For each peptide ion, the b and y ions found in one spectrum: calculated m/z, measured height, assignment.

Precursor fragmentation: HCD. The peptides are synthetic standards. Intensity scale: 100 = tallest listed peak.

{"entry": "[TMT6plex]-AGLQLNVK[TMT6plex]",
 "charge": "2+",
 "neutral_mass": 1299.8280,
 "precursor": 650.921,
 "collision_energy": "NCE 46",
 "ms2": [[1000.635, 4.0, "y7"], [925.567, 4.0, "b7"], [830.530, 3.0, "y5"], [826.498, 32.0, "b6"], [712.456, 22.0, "b5"], [702.471, 11.0, "y4"], [599.371, 94.0, "b4"], [589.387, 26.0, "y3"], [475.344, 22.0, "y2"], [472.311, 9.0, "y6^2+"], [471.313, 79.0, "b3"], [376.276, 59.0, "y1"], [358.229, 100.0, "b2"], [301.207, 56.0, "b1"]]}

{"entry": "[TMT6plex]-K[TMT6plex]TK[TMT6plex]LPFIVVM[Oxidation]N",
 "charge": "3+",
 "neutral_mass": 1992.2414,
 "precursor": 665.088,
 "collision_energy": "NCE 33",
 "ms2": [[931.101, 3.6, "b10^2+"], [857.584, 37.4, "b9^2+"], [808.049, 100.0, "b8^2+"], [758.515, 79.5, "b7^2+"], [701.973, 39.8, "b6^2+"], [688.476, 7.2, "b2"], [628.439, 1.2, "b5^2+"], [587.428, 2.4, "b1"], [579.913, 20.5, "b4^2+"], [523.370, 4.8, "b3^2+"], [478.233, 2.4, "y4"], [379.165, 12.0, "y3"], [294.218, 1.2, "b1^2+"], [280.096, 42.2, "y2"], [133.061, 12.0, "y1"]]}

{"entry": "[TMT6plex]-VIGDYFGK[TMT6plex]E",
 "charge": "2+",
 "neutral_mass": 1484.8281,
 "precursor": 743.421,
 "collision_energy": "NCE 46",
 "ms2": [[1157.604, 2.0, "y8"], [1044.520, 4.0, "y7"], [987.498, 1.0, "y6"], [981.524, 2.0, "b7"], [924.503, 3.0, "b6"], [872.472, 9.0, "y5"], [777.434, 9.0, "b5"], [709.408, 10.0, "y4"], [614.371, 73.0, "b4"], [562.340, 22.0, "y3"], [505.318, 10.0, "y2"], [499.344, 9.0, "b3"], [442.323, 19.0, "b2"], [329.239, 100.0, "b1"]]}

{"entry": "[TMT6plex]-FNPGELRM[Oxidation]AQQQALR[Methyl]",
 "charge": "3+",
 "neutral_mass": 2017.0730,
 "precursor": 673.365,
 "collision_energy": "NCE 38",
 "ms2": [[975.504, 6.0, "y8"], [915.480, 5.0, "b14^2+"], [887.482, 21.0, "b6"], [858.938, 4.0, "b13^2+"], [828.469, 24.0, "y7"], [823.420, 5.0, "b12^2+"], [821.428, 5.0, "y14^2+"], [774.398, 100.0, "b5"], [764.407, 5.0, "y13^2+"], [759.390, 5.0, "b11^2+"], [757.432, 14.0, "y6"], [695.361, 7.0, "b10^2+"], [645.356, 23.0, "b4"], [631.332, 7.0, "b9^2+"], [629.373, 14.0, "y5"], [622.848, 24.0, "y10^2+"], [588.334, 3.0, "b3"], [522.295, 14.0, "b7^2+"], [501.314, 9.0, "y4"], [491.282, 86.0, "b2"], [377.239, 35.0, "b1"], [373.256, 9.0, "y3"], [302.219, 6.0, "y2"], [189.135, 55.0, "y1"]]}

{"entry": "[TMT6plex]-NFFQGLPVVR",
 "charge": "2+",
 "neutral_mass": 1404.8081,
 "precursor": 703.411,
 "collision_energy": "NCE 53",
 "ms2": [[936.514, 2.0, "b6"], [823.430, 24.0, "b5"], [768.473, 1.0, "y7"], [766.409, 22.0, "b4"], [640.414, 4.0, "y6"], [638.350, 32.0, "b3"], [583.393, 2.0, "y5"], [491.282, 74.0, "b2"], [470.309, 16.0, "y4"], [373.256, 2.0, "y3"], [344.213, 100.0, "b1"], [274.187, 11.0, "y2"], [175.119, 78.0, "y1"]]}

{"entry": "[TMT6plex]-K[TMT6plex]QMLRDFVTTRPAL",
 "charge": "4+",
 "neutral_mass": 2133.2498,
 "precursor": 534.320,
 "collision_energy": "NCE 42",
 "ms2": [[1288.737, 4.9, "y11"], [1175.653, 4.9, "y10"], [1019.552, 17.1, "y9"], [904.525, 24.4, "y8"], [839.989, 7.3, "b10^2+"], [789.466, 12.2, "b9^2+"], [774.422, 9.8, "y13^2+"], [757.457, 31.7, "y7"], [738.942, 12.2, "b8^2+"], [710.392, 7.3, "y12^2+"], [689.407, 19.5, "b7^2+"], [658.388, 100.0, "y6"], [615.873, 14.6, "b6^2+"], [588.330, 9.8, "y10^2+"], [587.428, 7.3, "b1"], [560.329, 26.8, "b10^3+"], [558.360, 21.9, "b5^2+"], [557.341, 41.5, "y5"], [526.646, 21.9, "b9^3+"], [492.964, 19.5, "b8^3+"], [480.309, 36.6, "b4^2+"], [459.941, 24.4, "b7^3+"], [456.293, 17.1, "y4"], [423.767, 78.0, "b3^2+"], [410.918, 80.5, "b6^3+"], [372.576, 14.6, "b5^3+"], [358.247, 65.9, "b2^2+"], [300.192, 53.7, "y3"], [294.218, 41.5, "b1^2+"], [203.139, 9.8, "y2"], [132.102, 24.4, "y1"]]}

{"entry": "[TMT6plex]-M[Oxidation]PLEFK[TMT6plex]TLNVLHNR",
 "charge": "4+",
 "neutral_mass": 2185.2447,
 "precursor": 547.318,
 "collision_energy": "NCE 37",
 "ms2": [[824.481, 8.3, "b10^2+"], [800.462, 16.7, "y11^2+"], [774.947, 41.7, "b9^2+"], [752.416, 66.7, "y6"], [735.941, 8.3, "y10^2+"], [717.925, 16.7, "b8^2+"], [716.385, 25.0, "b4"], [662.407, 25.0, "y9^2+"], [661.383, 50.0, "b7^2+"], [638.373, 33.3, "y5"], [610.859, 50.0, "b6^2+"], [587.342, 16.7, "b3"], [539.305, 91.7, "y4"], [426.221, 100.0, "y3"], [377.206, 75.0, "b1"], [289.162, 16.7, "y2"], [270.156, 8.3, "y4^2+"], [213.614, 16.7, "y3^2+"], [175.119, 75.0, "y1"]]}

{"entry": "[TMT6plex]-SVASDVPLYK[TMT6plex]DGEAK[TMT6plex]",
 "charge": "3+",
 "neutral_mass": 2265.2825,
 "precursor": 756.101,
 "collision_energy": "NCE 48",
 "ms2": [[1268.725, 1.0, "y7"], [885.488, 3.0, "b7"], [788.435, 12.0, "b6"], [748.404, 9.0, "y5"], [689.367, 100.0, "b5"], [633.377, 22.0, "y4"], [576.355, 3.0, "y3"], [574.340, 12.0, "b4"], [487.308, 25.0, "b3"], [447.313, 23.0, "y2"], [416.271, 39.0, "b2"], [376.276, 31.0, "y1"], [317.202, 80.0, "b1"]]}

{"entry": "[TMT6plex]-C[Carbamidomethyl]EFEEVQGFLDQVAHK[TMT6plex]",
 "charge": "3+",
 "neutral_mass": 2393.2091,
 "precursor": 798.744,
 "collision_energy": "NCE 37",
 "ms2": [[1711.783, 2.0, "b12"], [1583.725, 8.0, "b11"], [1468.698, 3.0, "b10"], [1371.758, 2.0, "y10"], [1355.614, 14.0, "b9"], [1243.700, 9.0, "y9"], [1208.546, 33.0, "b8"], [1186.678, 2.0, "y8"], [1151.524, 26.0, "b7"], [1039.610, 11.0, "y7"], [1023.465, 56.0, "b6"], [926.526, 23.0, "y6"], [924.397, 100.0, "b5"], [811.499, 11.0, "y5"], [795.354, 36.0, "b4"], [686.383, 1.0, "y10^2+"], [683.440, 27.0, "y4"], [666.312, 20.0, "b3"], [622.353, 4.0, "y9^2+"], [593.843, 3.0, "y8^2+"], [584.372, 84.0, "y3"], [520.309, 5.0, "y7^2+"], [519.243, 16.0, "b2"], [513.335, 67.0, "y2"], [463.766, 8.0, "y6^2+"], [406.253, 5.0, "y5^2+"], [390.201, 6.0, "b1"], [376.276, 65.0, "y1"], [342.224, 5.0, "y4^2+"], [292.690, 17.0, "y3^2+"], [257.171, 28.0, "y2^2+"]]}

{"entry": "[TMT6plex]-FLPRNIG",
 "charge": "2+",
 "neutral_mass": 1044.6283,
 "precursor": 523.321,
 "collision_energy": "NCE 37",
 "ms2": [[743.477, 3.0, "b4"], [669.404, 22.0, "y6"], [556.320, 37.0, "y5"], [490.323, 100.0, "b2"], [485.805, 7.0, "b6^2+"], [459.267, 3.0, "y4"], [429.263, 38.0, "b5^2+"], [377.239, 46.0, "b1"], [372.242, 54.0, "b4^2+"], [303.166, 3.0, "y3"], [189.123, 9.0, "y2"]]}

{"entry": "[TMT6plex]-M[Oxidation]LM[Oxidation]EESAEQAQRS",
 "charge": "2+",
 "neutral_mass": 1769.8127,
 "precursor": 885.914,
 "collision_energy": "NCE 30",
 "ms2": [[1394.622, 40.0, "y12"], [1281.538, 40.0, "y11"], [1182.522, 40.0, "b8"], [1134.502, 40.0, "y10"], [1005.460, 60.0, "y9"], [895.410, 20.0, "b5"], [876.417, 100.0, "y8"], [833.392, 80.0, "b12^2+"], [789.385, 40.0, "y7"], [766.368, 20.0, "b4"], [718.348, 20.0, "y6"], [589.305, 100.0, "y5"], [490.290, 40.0, "b2"], [461.247, 20.0, "y4"], [377.206, 60.0, "b1"]]}

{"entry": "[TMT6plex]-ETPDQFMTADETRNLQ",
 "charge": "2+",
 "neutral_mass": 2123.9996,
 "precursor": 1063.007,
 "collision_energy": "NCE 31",
 "ms2": [[1766.801, 10.0, "y15"], [1665.754, 40.0, "y14"], [1494.662, 10.0, "b11"], [1453.674, 50.0, "y12"], [1365.619, 30.0, "b10"], [1325.615, 20.0, "y11"], [1179.555, 10.0, "b8"], [1178.547, 20.0, "y10"], [1078.508, 20.0, "b7"], [1047.506, 20.0, "y9"], [989.973, 40.0, "b15^2+"], [947.467, 30.0, "b6"], [946.459, 20.0, "y8"], [933.430, 30.0, "b14^2+"], [876.409, 30.0, "b13^2+"], [875.422, 20.0, "y7"], [800.399, 20.0, "b5"], [760.395, 70.0, "y6"], [672.340, 100.0, "b4"], [631.352, 50.0, "y5"], [460.260, 90.0, "b2"], [359.213, 70.0, "b1"]]}